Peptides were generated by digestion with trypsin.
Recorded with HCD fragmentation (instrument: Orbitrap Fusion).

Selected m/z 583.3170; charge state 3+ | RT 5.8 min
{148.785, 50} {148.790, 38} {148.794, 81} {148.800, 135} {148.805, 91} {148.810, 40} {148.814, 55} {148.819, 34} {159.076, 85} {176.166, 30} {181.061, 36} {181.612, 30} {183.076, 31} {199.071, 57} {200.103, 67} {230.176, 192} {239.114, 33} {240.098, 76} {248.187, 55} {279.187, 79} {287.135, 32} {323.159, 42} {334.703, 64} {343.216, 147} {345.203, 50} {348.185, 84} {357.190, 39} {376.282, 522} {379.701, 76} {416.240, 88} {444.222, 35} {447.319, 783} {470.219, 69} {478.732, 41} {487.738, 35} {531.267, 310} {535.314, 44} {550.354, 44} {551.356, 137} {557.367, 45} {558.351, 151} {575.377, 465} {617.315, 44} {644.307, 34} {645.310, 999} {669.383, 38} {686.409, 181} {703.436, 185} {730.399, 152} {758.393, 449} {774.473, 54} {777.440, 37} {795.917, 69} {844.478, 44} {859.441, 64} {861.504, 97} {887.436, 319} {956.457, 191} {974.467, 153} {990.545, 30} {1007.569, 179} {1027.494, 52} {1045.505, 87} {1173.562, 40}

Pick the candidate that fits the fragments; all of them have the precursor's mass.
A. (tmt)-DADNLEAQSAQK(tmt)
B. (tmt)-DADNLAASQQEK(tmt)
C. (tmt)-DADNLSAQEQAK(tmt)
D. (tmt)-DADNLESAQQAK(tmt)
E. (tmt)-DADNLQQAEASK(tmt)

(D)

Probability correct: 99%
Interpreted peaks: int SA at 159.076, int AQ at 200.103, int SAQ at 287.135, b1 at 345.203, y1 at 376.282, b2 at 416.240, y2 at 447.319, b3 at 531.267, y3-18 at 557.367, y3-17 at 558.351, y3 at 575.377, a4 at 617.315, b4 at 645.310, y4-17 at 686.409, y4 at 703.436, a5 at 730.399, b5 at 758.393, y5 at 774.473, y6-17 at 844.478, a6 at 859.441, y6 at 861.504, b6 at 887.436, b7-18 at 956.457, b7 at 974.467, y7 at 990.545, b8-18 at 1027.494, b8 at 1045.505, b9 at 1173.562